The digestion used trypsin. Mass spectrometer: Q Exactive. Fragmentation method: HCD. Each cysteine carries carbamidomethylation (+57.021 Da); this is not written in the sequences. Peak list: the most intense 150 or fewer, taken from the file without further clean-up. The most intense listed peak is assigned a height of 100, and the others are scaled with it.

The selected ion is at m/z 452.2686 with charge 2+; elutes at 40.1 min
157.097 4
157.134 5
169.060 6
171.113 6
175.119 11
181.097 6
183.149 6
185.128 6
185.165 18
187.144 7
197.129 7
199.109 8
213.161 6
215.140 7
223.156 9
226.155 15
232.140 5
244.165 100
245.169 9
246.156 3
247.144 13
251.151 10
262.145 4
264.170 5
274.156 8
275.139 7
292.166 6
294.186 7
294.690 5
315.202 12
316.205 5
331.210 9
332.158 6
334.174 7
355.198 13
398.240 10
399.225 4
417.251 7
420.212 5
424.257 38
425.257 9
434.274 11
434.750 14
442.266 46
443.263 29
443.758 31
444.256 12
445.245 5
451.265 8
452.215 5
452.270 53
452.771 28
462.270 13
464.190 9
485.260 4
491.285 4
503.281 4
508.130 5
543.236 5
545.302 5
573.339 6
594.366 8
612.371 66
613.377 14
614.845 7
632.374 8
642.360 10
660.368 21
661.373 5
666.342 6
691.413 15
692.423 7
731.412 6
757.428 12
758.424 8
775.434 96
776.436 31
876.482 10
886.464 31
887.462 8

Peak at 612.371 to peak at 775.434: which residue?
Gap of 163.063 observed, consistent with residue mass 163.063 for tyrosine (Y).

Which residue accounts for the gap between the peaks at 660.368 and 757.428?
They sit 97.060 apart, and that matches proline (P) (residue mass 97.053).

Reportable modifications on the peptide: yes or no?
Modifications to report: none.

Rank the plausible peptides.
KYGIPTPK
Conf.: firm, 99%

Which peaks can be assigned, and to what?
| m/z | ion |
|---|---|
| 244.165 | y2+ |
| 775.434 | y7+ |
| 612.371 | y6+ |
| 452.270 | precursor++ |
| 442.266 | y4+ |
| 424.257 | y4-H2O+ |
| 776.436 | y7+ iso1 |
| 443.758 | precursor-NH3++ |
| 443.263 | precursor-H2O++ |
| 452.771 | precursor++ iso1 |
| 660.368 | b6+ |
| 226.155 | y2-H2O+ |
| 613.377 | y6+ iso1 |
| 462.270 | b4+ |
| 757.428 | b7+ |
| 444.256 | precursor-NH3++ iso1 |
| 434.274 | a4+ |
| 642.360 | b6-H2O+ |
| 245.169 | y2+ iso1 |
| 425.257 | y4-H2O+ iso1 |
| 594.366 | y6-H2O+ |
| 199.109 | internal PT |
| 632.374 | a6+ |
| 274.156 | b2-H2O+ |
| 275.139 | b2-NH3+ |
| 334.174 | internal YGI |
| 181.097 | internal PT-H2O |
| 292.166 | b2+ |
| 171.113 | internal GI |
| 332.158 | b3-NH3+ |
| 264.170 | a2+ |
| 661.373 | b6+ iso1 |
| 445.245 | b4-NH3+ |

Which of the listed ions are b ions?
b2, b4, b6 and b7.

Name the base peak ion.
m/z 244.165: y2+, the last 2 residues (PK), charge 1+.